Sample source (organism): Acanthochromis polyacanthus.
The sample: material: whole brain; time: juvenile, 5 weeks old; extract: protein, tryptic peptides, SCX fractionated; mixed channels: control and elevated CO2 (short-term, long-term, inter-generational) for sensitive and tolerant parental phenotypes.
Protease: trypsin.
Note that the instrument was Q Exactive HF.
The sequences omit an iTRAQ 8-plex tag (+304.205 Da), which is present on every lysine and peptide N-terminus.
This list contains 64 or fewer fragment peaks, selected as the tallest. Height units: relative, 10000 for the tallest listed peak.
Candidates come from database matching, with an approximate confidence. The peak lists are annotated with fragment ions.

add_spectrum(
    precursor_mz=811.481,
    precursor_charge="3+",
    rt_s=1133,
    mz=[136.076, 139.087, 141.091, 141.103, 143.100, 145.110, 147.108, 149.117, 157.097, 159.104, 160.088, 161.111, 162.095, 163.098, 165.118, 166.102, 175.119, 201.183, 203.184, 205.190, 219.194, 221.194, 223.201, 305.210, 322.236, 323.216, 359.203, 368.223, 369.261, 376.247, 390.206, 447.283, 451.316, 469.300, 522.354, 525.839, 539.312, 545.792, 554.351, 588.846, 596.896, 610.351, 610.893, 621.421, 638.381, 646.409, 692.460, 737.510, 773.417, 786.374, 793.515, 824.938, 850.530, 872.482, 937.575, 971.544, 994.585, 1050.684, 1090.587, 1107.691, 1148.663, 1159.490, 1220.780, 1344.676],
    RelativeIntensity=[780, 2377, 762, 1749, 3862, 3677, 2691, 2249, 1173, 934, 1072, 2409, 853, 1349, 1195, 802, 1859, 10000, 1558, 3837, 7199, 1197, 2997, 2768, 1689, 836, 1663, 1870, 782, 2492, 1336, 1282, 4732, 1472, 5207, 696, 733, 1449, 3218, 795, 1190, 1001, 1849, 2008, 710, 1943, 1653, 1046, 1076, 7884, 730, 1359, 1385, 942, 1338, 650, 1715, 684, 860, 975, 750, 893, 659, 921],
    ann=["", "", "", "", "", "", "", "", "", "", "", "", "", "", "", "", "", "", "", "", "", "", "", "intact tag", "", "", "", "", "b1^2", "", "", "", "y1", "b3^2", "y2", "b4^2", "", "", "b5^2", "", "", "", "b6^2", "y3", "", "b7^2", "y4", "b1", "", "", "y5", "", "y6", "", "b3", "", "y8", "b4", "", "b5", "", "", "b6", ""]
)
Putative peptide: KAEIGIAM(ox)GSGTAVAK, probability 99%
Modified residues: oxidation on M8 | Elemental formula: C85[13C]21H186N27[15N]3O31S | Calculated monoisotopic mass: 2431.4237 Da | Share of listed intensity explained: 28% | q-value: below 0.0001 | Stretches of unproven order: A2-E3, G9-S10